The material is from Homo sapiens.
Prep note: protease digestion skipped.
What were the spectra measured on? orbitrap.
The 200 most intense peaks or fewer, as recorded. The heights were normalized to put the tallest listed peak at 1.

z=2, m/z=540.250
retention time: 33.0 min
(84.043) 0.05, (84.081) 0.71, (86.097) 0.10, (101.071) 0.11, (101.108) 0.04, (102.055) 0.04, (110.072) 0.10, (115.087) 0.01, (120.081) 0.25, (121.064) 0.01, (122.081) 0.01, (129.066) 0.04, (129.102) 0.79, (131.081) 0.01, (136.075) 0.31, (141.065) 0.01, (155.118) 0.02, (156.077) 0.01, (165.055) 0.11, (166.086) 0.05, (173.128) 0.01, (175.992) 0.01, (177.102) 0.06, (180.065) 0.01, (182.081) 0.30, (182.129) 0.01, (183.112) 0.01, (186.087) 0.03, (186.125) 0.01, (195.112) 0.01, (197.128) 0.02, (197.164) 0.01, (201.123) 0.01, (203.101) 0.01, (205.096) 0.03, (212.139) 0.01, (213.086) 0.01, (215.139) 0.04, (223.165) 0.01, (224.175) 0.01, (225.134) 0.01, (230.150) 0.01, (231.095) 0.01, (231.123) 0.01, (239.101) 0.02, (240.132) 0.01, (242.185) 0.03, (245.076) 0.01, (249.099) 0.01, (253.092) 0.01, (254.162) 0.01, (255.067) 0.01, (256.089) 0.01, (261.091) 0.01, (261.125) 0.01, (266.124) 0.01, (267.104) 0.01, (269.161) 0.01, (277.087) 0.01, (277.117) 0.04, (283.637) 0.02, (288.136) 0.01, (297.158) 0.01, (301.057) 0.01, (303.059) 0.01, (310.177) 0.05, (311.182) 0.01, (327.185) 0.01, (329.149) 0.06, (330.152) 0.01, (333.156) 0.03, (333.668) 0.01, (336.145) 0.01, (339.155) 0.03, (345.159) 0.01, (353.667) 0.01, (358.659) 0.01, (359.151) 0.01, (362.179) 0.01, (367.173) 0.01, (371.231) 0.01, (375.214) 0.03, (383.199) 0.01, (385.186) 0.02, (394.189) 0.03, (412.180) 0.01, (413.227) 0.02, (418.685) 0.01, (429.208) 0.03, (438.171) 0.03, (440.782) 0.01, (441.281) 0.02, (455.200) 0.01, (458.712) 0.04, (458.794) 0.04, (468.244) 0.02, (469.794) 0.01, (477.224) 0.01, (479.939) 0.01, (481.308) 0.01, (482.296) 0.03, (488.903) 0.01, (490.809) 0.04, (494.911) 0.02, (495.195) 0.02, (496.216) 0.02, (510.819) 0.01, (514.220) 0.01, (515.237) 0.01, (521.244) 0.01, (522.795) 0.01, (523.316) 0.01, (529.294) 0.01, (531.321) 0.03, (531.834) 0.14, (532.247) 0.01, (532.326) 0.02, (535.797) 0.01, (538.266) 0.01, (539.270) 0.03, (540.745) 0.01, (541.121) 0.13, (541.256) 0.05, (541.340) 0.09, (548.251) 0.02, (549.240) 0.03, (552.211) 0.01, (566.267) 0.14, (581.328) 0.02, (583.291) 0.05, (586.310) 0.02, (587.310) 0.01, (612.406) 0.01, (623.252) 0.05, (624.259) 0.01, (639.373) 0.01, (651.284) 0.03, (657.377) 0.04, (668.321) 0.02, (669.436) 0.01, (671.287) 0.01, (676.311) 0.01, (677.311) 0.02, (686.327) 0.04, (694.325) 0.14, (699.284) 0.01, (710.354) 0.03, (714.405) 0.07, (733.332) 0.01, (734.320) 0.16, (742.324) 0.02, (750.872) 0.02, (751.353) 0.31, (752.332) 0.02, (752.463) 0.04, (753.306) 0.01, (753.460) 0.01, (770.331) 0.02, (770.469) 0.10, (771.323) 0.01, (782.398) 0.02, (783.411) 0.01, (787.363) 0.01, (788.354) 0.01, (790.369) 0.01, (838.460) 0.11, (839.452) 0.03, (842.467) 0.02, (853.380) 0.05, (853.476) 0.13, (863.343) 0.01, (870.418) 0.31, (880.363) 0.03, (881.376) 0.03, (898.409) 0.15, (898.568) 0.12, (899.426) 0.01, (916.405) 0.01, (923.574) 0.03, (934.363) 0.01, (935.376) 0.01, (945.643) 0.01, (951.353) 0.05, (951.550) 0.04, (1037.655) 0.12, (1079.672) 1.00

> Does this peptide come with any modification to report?
No, none to report.

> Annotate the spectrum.
182.081 y1 +Y, 329.149 y2 +F, 651.284 y5 +HQG, 880.363 y7 +ND, 429.208 b4, 566.267 b5 +H, 283.637 b5^2, 694.325 b6 +Q, 751.353 b7 +G, 898.409 b8 +F, 496.216 y4-18, 934.363 y8-17, 182.129 b2-18, 183.112 b2-17, 297.158 b3-17, 412.180 b4-17, 548.251 b5-18, 549.240 b5-17, 676.311 b6-18, 339.155 b6-17^2, 733.332 b7-18, 734.320 b7-17, 367.173 b7-18^2, 101.108 a1, 870.418 a8, 333.156 internal QGF, 438.171 internal ANDH, 495.195 internal NDHQ, 84.043 imm Q-17, 84.081 imm K-17, 101.071 imm Q, 110.072 imm H, 120.081 imm F, 136.075 imm Y, 330.152 y2 isotope

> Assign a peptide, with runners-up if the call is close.
KANDHQGFY
Confidence in the match: firm, 99%
Not ruled out: n/a
Apparently also in the isolation window: KLKELGTKY (2+), giving 242.185 b2, 310.177 y2, 468.244 y4, 581.328 y5, 612.406 b5, 838.460 y7, 898.568 b8, 951.550 y8